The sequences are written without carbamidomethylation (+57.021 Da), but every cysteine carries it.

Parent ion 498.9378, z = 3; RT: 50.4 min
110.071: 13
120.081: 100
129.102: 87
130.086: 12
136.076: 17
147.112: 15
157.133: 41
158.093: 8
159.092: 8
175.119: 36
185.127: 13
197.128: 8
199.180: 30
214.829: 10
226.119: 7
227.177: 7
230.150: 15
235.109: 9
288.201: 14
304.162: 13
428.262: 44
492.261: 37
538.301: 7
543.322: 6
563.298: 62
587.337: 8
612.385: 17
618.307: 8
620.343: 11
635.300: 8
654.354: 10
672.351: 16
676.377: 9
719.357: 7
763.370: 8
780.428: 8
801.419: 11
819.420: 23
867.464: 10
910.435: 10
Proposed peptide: ALTKEEFLAGM[+15.9949]LR, 99%
Chemical formula: C66H111N17O20S
Calculated monoisotopic mass: 1493.7912 Da
Matched intensity: 57%
Bond coverage: 8 of 12
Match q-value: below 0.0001
Protein: EF-hand domain-containing protein (DPMN_061345, A0A9D4HJ55)
Residues: 60-72
Organism: Dreissena polymorpha
Measured neutral mass: 1493.792 Da
Order not fixed by the main ion series: A1-L2, T3-E5, G10-M11
Assigned peaks: 120.081 is F immonium, 157.133 is a2+, 158.093 is y1-NH3+, 175.119 is y1+, 185.127 is b2+, 230.150 is int. TK, 288.201 is y2+, 428.262 is y4-CH4SO+, 492.261 is y4+, 543.322 is b5+, 563.298 is y5+, 654.354 is b6-H2O+, 672.351 is b6+, 676.377 is y6+, 801.419 is b7-H2O+, 819.420 is b7+

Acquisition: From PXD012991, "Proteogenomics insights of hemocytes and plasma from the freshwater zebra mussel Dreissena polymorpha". The sample comes from Dreissena polymorpha. The protease here was trypsin. Instrument of acquisition: Q Exactive.